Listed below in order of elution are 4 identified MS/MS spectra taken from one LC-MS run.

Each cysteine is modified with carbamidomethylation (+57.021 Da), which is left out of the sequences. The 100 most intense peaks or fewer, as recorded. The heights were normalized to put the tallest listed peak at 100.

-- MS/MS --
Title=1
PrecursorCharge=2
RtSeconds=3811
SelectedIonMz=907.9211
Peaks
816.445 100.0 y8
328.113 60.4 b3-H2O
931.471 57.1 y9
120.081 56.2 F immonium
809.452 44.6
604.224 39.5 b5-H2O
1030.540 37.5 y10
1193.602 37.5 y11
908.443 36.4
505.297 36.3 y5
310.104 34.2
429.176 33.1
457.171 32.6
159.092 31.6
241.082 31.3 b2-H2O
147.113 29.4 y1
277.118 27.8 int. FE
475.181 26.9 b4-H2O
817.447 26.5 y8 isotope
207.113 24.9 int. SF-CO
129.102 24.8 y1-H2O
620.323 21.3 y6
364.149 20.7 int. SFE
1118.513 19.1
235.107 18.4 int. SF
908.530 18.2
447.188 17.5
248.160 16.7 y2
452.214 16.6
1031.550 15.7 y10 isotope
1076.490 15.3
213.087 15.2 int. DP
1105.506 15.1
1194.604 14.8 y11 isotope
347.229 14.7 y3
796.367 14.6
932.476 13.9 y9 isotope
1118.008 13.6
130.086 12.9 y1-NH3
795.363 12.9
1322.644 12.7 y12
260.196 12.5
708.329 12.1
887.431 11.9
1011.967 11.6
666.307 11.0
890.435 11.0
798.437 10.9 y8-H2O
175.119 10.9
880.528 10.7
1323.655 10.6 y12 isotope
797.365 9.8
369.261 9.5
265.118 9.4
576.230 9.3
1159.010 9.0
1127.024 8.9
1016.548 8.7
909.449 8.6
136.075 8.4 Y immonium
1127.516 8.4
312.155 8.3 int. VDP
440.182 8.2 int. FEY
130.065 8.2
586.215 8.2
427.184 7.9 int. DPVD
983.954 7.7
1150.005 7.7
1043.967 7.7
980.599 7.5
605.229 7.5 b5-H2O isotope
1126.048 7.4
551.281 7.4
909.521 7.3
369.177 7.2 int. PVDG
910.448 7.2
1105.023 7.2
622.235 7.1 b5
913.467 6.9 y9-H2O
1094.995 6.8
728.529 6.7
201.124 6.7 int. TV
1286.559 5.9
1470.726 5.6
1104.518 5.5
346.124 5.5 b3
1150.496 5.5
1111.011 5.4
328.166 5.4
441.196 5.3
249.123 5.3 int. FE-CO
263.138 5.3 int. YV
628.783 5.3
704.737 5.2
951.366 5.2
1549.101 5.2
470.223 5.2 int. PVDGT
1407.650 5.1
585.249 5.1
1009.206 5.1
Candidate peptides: {"[+42.0106]-TDSFEYVDPVDGTVTK": "very strong, 99%"}
Taxon: Homo sapiens

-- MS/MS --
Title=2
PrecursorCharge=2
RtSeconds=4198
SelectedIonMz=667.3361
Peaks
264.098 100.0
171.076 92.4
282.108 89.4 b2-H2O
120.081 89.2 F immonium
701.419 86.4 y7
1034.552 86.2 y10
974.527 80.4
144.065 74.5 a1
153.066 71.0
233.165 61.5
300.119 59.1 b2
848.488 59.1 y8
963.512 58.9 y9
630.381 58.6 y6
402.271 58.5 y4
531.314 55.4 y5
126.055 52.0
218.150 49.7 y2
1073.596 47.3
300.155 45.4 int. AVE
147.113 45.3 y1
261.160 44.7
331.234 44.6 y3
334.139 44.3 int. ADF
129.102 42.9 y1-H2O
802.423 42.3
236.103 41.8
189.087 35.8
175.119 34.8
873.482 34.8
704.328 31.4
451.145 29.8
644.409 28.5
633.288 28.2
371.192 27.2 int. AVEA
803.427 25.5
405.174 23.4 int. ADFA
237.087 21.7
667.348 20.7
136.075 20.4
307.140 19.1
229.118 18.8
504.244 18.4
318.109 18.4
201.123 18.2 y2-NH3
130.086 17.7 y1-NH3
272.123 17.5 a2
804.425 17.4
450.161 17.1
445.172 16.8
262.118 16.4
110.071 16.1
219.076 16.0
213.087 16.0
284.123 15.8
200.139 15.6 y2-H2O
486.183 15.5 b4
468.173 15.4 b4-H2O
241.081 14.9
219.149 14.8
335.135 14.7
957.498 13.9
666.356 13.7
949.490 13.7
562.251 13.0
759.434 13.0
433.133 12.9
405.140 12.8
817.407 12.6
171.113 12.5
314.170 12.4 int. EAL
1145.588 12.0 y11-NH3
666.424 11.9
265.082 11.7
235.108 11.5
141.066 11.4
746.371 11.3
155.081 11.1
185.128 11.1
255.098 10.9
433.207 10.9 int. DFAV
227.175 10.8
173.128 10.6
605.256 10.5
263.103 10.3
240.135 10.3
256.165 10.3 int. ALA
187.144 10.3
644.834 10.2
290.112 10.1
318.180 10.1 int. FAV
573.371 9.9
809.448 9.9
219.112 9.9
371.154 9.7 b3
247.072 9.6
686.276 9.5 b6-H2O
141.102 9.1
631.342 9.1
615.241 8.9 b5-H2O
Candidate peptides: {"[+42.0106]-EQADFAVEALAK": "very strong, 99%"}

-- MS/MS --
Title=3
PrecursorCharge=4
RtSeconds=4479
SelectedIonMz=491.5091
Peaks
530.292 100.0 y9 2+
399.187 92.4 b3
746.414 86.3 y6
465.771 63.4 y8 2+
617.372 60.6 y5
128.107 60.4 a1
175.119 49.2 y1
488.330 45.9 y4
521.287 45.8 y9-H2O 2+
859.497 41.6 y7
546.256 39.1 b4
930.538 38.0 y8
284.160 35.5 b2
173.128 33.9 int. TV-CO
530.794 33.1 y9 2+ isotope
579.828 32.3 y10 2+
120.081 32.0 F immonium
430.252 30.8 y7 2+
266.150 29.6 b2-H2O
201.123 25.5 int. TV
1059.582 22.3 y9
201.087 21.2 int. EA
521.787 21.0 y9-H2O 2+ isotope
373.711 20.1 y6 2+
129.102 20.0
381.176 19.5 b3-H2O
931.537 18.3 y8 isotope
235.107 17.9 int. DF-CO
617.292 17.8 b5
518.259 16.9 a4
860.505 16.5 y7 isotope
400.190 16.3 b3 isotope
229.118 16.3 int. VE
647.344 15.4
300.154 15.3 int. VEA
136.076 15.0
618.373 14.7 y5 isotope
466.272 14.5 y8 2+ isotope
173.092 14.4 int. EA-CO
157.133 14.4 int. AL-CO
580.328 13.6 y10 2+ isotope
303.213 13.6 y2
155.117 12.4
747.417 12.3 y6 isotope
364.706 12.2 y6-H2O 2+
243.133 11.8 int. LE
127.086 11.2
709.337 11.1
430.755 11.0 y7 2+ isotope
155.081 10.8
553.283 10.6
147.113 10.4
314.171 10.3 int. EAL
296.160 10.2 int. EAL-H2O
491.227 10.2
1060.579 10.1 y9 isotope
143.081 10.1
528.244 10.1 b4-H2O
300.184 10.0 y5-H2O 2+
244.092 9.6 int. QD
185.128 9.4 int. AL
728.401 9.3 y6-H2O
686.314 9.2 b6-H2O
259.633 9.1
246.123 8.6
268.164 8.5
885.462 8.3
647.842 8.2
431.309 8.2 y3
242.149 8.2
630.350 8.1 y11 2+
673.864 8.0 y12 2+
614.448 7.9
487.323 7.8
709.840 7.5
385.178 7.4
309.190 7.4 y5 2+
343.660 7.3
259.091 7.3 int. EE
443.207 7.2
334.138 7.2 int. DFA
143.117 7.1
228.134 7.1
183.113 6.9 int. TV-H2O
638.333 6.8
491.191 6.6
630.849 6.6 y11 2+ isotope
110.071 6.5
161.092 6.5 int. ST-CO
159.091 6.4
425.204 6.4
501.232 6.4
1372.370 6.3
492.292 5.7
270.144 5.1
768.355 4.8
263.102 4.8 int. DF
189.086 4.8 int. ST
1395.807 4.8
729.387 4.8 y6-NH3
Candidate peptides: {"[+42.0106]-LQDFASTVEALEEGKKR": "very strong, 99%"}
Taxon: Homo sapiens

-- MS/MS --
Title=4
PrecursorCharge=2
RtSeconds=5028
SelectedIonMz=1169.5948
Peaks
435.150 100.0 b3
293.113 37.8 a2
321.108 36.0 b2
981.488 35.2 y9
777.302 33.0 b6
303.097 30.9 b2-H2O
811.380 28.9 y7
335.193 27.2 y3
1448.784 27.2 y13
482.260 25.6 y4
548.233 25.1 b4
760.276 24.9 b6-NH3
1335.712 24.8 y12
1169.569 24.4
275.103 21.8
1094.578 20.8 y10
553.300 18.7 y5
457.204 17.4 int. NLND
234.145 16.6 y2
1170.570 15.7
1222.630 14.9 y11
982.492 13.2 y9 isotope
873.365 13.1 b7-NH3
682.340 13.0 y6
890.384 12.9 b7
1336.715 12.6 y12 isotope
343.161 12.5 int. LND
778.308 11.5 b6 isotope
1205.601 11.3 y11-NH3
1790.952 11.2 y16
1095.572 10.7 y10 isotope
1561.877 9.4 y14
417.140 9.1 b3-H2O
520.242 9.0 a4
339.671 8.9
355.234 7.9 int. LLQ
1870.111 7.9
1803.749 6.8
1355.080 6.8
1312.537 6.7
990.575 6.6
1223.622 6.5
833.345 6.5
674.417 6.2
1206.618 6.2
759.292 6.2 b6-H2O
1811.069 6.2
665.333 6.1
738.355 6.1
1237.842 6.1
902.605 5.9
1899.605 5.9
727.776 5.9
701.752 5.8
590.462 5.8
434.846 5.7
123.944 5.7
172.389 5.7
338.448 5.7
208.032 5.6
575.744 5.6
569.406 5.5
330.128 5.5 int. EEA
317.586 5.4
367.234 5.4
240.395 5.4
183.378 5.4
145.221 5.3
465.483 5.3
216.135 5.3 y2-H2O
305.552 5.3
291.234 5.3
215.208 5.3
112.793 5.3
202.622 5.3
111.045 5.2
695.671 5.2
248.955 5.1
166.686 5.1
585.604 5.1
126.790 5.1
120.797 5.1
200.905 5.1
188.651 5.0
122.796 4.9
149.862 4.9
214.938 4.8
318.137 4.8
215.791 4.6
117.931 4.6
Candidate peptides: {"[+42.0106]-DYNLNDILLQLGIEEAFTSK": "very strong, 99%"}
Taxon: Homo sapiens

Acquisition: Derived from Homo sapiens. Sample conditions: clinical group: histologically normal; time: adult; material: urinary bladder; extract: SDS-PAGE gel protein fractionation; method: gel fractionation, LTQ Orbitrap Elite; fraction: 13. Protease for the digest: trypsin. Peptides were fragmented with HCD.